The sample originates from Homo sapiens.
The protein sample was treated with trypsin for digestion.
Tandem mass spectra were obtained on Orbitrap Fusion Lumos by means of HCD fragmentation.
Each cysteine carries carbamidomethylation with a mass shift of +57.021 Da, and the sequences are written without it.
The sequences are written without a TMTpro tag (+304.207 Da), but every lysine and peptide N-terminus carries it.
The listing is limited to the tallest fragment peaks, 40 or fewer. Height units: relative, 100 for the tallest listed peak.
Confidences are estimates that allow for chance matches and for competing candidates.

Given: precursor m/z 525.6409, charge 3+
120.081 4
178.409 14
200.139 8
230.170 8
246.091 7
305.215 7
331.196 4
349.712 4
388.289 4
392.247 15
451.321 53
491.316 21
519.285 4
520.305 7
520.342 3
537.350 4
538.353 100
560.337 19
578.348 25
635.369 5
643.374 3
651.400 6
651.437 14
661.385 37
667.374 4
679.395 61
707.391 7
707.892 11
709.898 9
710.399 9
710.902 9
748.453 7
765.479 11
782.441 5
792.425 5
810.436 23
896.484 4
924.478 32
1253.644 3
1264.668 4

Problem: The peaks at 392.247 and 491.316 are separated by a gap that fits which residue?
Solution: A difference of 99.069 is observed; it matches valine (V), residue mass 99.068.

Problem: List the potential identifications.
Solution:
1. SVSTMNLSK - 0.99

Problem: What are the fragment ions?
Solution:
int MN 246.091
intact tag 305.215
b1 392.247
y1 451.321
b2 491.316
y2-H2O 520.342
y2 538.353
b3-H2O 560.337
b3 578.348
a4 651.400
y3 651.437
b4-H2O 661.385
b4 679.395
y4-NH3 748.453
y4 765.479
a5 782.441
b5-H2O 792.425
b5 810.436
a6 896.484
b6 924.478